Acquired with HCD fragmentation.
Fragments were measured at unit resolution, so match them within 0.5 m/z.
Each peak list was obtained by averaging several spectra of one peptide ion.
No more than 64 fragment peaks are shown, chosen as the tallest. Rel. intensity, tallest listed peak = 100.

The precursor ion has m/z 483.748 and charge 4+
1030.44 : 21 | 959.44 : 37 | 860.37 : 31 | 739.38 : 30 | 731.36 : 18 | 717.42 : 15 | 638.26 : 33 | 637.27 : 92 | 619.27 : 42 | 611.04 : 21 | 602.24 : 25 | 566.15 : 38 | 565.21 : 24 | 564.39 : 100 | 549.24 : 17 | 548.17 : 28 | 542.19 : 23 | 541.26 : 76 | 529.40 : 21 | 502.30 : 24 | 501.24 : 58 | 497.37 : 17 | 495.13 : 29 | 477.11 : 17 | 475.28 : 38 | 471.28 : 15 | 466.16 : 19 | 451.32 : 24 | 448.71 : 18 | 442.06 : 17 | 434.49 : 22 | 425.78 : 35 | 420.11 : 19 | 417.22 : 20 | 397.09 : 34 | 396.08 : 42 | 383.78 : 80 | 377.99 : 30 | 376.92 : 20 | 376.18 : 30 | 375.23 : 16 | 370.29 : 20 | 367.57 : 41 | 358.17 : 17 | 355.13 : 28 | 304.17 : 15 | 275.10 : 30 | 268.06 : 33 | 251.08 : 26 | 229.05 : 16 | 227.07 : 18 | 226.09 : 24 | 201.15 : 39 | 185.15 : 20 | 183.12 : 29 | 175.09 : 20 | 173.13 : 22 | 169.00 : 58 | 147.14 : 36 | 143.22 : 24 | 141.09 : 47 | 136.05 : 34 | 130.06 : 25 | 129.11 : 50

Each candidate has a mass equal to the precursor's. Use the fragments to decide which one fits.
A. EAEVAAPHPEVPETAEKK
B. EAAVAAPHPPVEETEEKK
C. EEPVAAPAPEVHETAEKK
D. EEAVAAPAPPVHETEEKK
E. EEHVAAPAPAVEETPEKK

E. Matched fragment ions of the b and y series: 11 for A, 7 for B, 5 for C, 5 for D and 18 for E.

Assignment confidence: 0.99
Ion assignments: 147.14 y1 | 275.10 y2 | 501.24 y4 | 251.08 y4++ | 602.24 y5 | 731.36 y6 | 860.37 y7 | 959.44 y8 | 1030.44 y9 | 564.39 y10++ | 396.08 b3 | 495.13 b4 | 566.15 b5 | 637.27 b6 | 367.57 b7++ | 129.11 y1-H2O | 377.99 b3-H2O | 477.11 b4-H2O | 548.17 b5-H2O | 619.27 b6-H2O | 502.30 y4 M+1 | 638.26 b6 M+1